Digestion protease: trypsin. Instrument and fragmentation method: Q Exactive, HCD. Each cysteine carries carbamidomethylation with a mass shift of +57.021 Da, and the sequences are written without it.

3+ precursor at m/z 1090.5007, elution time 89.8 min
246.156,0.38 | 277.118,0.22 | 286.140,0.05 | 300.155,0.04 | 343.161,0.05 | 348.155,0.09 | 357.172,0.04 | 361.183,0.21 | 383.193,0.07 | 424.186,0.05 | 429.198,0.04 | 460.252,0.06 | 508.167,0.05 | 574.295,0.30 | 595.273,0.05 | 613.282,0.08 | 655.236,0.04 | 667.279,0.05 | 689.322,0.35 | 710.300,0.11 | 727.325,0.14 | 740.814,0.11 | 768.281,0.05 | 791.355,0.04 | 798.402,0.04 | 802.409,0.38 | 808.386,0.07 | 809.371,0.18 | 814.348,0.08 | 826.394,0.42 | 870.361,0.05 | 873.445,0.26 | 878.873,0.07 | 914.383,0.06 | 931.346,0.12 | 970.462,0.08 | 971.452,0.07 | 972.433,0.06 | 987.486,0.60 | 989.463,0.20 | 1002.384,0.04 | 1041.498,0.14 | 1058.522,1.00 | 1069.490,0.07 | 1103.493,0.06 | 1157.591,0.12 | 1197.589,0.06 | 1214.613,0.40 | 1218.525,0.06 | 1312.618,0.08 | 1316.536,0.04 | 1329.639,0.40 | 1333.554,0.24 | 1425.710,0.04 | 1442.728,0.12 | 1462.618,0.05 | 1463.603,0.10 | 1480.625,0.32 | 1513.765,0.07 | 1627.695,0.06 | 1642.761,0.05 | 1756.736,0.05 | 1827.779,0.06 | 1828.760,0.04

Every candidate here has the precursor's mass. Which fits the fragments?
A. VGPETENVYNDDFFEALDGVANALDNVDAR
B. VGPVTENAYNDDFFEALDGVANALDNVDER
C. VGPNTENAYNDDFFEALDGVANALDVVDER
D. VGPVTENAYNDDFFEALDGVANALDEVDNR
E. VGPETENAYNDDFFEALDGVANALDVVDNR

A fits best. The b and y ion matches total 26 for A, 0 for B, 0 for C, 0 for D and 3 for E.

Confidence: very high, 99%
Fragment matches: 1058.522 [y10+], 987.486 [y9+], 826.394 [b8+], 1329.639 [y13+], 1214.613 [y12+], 802.409 [y7+], 246.156 [y2+], 689.322 [y6+], 1480.625 [b13+], 574.295 [y5+], 873.445 [y8+], 1333.554 [b12+], 277.118 [internal FE], 361.183 [y3+], 989.463 [b9+], 809.371 [b8-NH3+], 727.325 [b7+], 1041.498 [y10-NH3+], 1157.591 [y11+], 1442.728 [y14+], 710.300 [b7-NH3+], 1463.603 [b13-NH3+], 348.155 [internal FEA], 613.282 [b6+], 970.462 [y9-NH3+], 1312.618 [y13-NH3+], 383.193 [b4+], 1513.765 [y15+], 808.386 [b8-H2O+], 971.452 [b9-H2O+], 460.252 [y4+], 972.433 [b9-NH3+], 1627.695 [b14+], 1197.589 [y12-NH3+], 1827.779 [b16+], 1218.525 [b11+], 1103.493 [b10+], 286.140 [internal LDG], 1756.736 [b15+], 508.167 [internal YNDD], 595.273 [b6-H2O+], 1462.618 [b13-H2O+], 343.161 [internal ENV], 424.186 [internal FFE], 798.402 [a8+], 429.198 [internal EALD], 1425.710 [y14-NH3+], 1316.536 [b12-NH3+], 300.155 [internal ALD]